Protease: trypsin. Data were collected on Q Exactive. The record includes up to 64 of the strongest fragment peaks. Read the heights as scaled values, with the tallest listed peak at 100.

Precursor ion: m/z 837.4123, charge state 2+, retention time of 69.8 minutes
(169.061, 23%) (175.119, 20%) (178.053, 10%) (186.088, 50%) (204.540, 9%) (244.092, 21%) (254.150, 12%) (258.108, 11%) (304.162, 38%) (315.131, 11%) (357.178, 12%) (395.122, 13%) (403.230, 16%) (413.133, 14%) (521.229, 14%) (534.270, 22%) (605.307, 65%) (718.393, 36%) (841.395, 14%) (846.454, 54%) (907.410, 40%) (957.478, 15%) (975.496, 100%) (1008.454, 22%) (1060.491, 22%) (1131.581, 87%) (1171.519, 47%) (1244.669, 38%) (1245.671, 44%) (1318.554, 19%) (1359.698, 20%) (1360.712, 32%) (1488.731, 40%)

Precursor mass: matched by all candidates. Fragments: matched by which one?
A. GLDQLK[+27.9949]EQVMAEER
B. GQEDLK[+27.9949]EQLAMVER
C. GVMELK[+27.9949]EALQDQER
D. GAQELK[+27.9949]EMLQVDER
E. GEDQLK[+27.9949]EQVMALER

Choice B (GQEDLK[+27.9949]EQLAMVER). The matched b and y ions number 2 for A, 14 for B, 2 for C, 2 for D and 7 for E.

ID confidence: 0.90
Labelled peaks:
169.06: b2-NH3
175.12: y1
186.09: b2
258.11: internal-QE
304.16: y2
315.13: b3
403.23: y3
413.13: b4-NH3
534.27: y4
605.31: y5
718.39: y6
846.45: y7
957.48: y8-H2O
975.50: y8
1131.58: y9
1244.67: y10
1245.67: y10 isotope
1359.70: y11
1360.71: y11 isotope
1488.73: y12